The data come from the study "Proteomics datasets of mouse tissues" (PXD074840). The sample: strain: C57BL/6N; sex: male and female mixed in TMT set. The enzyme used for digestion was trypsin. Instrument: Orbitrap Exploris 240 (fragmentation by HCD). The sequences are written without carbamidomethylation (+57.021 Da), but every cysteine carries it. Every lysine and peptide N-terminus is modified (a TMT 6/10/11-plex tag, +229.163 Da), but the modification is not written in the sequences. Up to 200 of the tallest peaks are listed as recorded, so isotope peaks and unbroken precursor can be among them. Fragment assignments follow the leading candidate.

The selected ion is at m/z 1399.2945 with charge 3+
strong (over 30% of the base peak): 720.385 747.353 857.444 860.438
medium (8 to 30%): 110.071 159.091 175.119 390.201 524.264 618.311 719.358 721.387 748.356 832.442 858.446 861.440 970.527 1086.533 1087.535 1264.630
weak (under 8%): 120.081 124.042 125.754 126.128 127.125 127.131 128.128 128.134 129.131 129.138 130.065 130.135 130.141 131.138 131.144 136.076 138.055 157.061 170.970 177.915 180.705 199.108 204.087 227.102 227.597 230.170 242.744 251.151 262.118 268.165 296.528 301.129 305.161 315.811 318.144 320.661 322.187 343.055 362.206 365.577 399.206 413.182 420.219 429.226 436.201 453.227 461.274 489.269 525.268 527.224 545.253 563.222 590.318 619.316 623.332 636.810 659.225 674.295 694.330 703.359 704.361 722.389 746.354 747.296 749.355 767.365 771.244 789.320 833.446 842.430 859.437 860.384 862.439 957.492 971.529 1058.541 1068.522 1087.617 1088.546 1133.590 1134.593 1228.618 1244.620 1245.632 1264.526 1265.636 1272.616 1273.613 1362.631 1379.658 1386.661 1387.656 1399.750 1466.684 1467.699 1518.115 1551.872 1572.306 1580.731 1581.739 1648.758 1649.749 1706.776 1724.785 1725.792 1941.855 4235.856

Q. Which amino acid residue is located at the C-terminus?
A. That is arginine (R).

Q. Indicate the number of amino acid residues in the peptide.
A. 34 residues.

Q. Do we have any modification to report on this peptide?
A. None.

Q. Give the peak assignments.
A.
y1: 175.119
y2: 322.187
y3: 453.227
y4: 524.264
y5: 623.332
y6: 720.385
y7: 857.444
y7++: 429.226
y8: 970.527
y9: 1133.590
y10: 1264.630
y11: 1379.658
y12: 1466.684
y13: 1580.731
y15: 1724.785
b1: 390.201
b2: 489.269
b3: 618.311
b4: 747.353
b5: 860.438
b6: 957.492
b7: 1086.533
b8: 1272.616
b9: 1386.661
b11: 1648.758
y2-NH3: 305.161
y3-NH3: 436.201
y6-NH3: 703.359
y11-NH3: 1362.631
y15-H2O: 1706.776
b5-H2O: 842.430
b7-H2O: 1068.522
a1: 362.206
a2: 461.274
a3: 590.318
a4: 719.358
a5: 832.442
a7: 1058.541
a8: 1244.620
internal PE-CO: 199.108
internal PE: 227.102
internal LH: 251.151
internal NF: 262.118
internal PVA: 268.165
internal WN: 301.129
internal PVAM: 399.206
internal PEW: 413.182
internal PEWN: 527.224
internal MYLH: 545.253
internal WNFD: 563.222
internal PEWNF: 674.295
internal PEWNFD: 789.320
Imm-H: 110.071
Imm-F: 120.081
Imm-Y: 136.076
Imm-W: 159.091
intact tag: 230.170
reporter ion: 126.128
reporter ion: 127.125
reporter ion: 127.131
reporter ion: 128.128
reporter ion: 128.134
reporter ion: 129.131
reporter ion: 129.138
reporter ion: 130.135
reporter ion: 130.141
reporter ion: 131.138
reporter ion: 131.144
y4 iso1: 525.268
b3 iso1: 619.316
y6-NH3 iso1: 704.361
y6 iso1: 721.387
y6 iso2: 722.389
b4 iso1: 748.356
b4 iso2: 749.355
a5 iso1: 833.446
y7 iso1: 858.446
b5 iso1: 861.440
b5 iso2: 862.439
y8 iso1: 971.529
b7 iso1: 1087.535
b7 iso2: 1088.546
y9 iso1: 1134.593
a8 iso1: 1245.632
y10 iso1: 1265.636
b8 iso1: 1273.613
b9 iso1: 1387.656
y12 iso1: 1467.699
y13 iso1: 1581.739
b11 iso1: 1649.749
y15 iso1: 1725.792

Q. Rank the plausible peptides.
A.
1. CVEELPEWNFDGSSTFQSEGSNSDMYLHPVAMFR 0.99

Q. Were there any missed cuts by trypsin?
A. Zero.

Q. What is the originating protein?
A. Glutamine synthetase (Glul, P15105), residues 53 to 86.